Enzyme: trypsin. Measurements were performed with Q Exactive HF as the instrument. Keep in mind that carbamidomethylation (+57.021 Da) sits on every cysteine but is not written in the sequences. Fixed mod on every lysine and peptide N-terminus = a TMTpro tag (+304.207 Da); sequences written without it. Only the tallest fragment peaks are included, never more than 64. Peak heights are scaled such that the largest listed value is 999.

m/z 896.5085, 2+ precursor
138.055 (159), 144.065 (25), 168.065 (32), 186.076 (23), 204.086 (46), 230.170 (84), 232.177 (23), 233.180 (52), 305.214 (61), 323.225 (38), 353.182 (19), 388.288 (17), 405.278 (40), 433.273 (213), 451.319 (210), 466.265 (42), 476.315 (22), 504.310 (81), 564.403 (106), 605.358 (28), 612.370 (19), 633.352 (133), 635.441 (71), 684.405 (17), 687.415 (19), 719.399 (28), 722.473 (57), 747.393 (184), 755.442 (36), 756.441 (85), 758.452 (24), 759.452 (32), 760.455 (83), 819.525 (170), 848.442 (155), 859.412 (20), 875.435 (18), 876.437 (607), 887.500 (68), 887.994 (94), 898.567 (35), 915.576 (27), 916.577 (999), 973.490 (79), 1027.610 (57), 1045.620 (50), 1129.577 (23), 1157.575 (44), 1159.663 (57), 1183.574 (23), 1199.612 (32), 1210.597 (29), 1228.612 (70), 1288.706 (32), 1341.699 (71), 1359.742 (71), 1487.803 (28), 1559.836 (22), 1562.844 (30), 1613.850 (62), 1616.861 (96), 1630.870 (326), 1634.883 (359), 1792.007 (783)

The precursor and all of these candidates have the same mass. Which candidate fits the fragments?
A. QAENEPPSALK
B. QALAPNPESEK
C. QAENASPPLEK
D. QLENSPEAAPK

Best fit: A
Matched b and y ion counts: 19 for A, 6 for B, 10 for C and 4 for D.

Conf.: confident, 99%
Fragment ions: y1 = 451.32, y2 = 564.40, y3 = 635.44, y4 = 722.47, y5 = 819.53, y6 = 916.58, y7 = 1045.62, y8 = 1159.66, y9 = 1288.71, y10 = 1359.74, b1 = 433.27, b2 = 504.31, b3 = 633.35, b4 = 747.39, b5 = 876.44, b6 = 973.49, b8 = 1157.58, b9 = 1228.61, b10 = 1341.70, y6-H2O = 898.57, y7-H2O = 1027.61, b5-NH3 = 859.41, b9-H2O = 1210.60, a1 = 405.28, a2 = 476.32, a3 = 605.36, a4 = 719.40, a5 = 848.44, a8 = 1129.58, p-H2O^2+ = 887.50, p-NH3^2+ = 887.99, p = 1792.01, internal PPSA = 353.18, internal PPSAL = 466.27, intact tag = 305.21